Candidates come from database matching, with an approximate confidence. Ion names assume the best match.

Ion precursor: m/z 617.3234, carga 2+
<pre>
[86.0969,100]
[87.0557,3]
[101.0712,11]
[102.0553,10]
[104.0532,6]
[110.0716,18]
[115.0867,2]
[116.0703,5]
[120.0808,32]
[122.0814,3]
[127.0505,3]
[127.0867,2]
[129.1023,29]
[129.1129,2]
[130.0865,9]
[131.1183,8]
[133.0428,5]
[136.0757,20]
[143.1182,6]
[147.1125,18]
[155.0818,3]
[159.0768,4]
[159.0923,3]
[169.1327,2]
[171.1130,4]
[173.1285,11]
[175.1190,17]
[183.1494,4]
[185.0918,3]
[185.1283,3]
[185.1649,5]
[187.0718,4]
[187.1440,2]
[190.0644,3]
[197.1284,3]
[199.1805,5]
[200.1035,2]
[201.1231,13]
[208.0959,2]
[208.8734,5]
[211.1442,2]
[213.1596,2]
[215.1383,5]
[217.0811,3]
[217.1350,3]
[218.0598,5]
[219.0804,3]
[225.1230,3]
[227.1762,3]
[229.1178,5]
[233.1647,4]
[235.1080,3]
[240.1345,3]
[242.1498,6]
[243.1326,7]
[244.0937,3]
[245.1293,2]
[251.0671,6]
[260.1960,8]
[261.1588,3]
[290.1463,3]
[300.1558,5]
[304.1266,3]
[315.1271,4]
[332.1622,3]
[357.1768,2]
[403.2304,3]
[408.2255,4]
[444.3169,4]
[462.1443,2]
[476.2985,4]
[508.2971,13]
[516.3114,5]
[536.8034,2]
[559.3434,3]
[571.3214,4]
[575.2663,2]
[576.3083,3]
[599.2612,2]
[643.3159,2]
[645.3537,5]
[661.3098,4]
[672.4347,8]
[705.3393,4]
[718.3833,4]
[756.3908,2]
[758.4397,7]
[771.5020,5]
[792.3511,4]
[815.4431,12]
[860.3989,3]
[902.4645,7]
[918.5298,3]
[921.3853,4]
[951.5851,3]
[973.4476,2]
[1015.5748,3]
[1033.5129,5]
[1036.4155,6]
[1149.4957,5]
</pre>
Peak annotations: y1 at 147.11 | y2 at 260.20 | y4 at 444.32 | y5 at 559.34 | y6 at 672.43 | y7 at 771.50 | y8 at 918.53 | y9 at 1015.57 | y9^2 at 508.30 | y10^2 at 536.80 | b2 at 218.06 | b4 at 462.14 | b9 at 973.45 | y1-H2O at 129.10 | y1-NH3 at 130.09 | y9-CH4SO at 951.59 | y9-CH4SO^2 at 476.30 | a1 at 133.04 | a2 at 190.06 | internal-LDA at 300.16 | L/I immonium at 86.10 | M immonium at 104.05
Shortlist:
* C[+57.0215]GPM[+15.9949]VLDALIK as its M+1 isotope, probability 90%
PTMs: carbamidomethylation on C1 and oxidation on M4; Chemical formula: C53H93N13O16S2; Intensity explained: 37%; Backbone bonds with an ion: 9 of 10; Stretches of unproven order: A8-L9
Likely also present: SLMSPFGPIER, 2+, precursor 617.32. Ions: y1 at 175.12 | b2 at 201.12 | b3 at 332.16 | y5 at 571.32 | y6 at 718.38 | y7 at 815.44 | y8 at 902.46 | y9 at 1033.51

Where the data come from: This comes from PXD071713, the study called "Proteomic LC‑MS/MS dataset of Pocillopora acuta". This one is from Pocillopora acuta. The sample: material: whole larvae (pool of 10); time: stage 4 settler. The digest was prepared with trypsin. Spectra from Q Exactive HF, fragmentation method HCD.